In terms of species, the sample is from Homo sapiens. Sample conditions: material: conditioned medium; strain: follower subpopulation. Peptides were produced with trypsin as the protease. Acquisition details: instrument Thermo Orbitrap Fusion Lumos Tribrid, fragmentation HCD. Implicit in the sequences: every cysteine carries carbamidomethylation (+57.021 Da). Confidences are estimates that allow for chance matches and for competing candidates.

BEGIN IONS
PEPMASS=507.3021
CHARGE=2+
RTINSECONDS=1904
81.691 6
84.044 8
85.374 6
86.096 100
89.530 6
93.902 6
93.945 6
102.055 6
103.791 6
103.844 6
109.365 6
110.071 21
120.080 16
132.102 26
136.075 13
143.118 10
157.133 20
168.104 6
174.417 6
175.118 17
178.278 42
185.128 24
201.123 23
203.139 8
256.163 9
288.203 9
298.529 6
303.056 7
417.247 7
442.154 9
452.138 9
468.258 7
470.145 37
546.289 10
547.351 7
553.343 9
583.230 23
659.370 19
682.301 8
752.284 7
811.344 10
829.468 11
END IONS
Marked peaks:
mz,ion
175.12,y1 +R
288.20,y2 +L
417.25,y3 +E
546.29,y4 +E
659.37,y5 +L
829.47,y7 +AV
185.13,b2 +LA
256.16,b3 +A
157.13,a2
84.04,Imm-E-H2O
86.10,Imm-L/I
102.06,Imm-E
Interpretation: LAAVLEELR, 0.99
Mods: none
Chemical formula: C45H80N12O14
Calculated monoisotopic mass: 1012.5917 Da
Mass error: -2.0 ppm
Explained intensity: 40%
Cleavages seen: 7 of 8
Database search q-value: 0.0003
From protein: Pentraxin-related protein PTX3 (PTX3, P26022)
Position in protein: 149-157
Organism: Homo sapiens
Measured neutral mass: 1012.590 Da
Order not shown by the fragments: L1-A2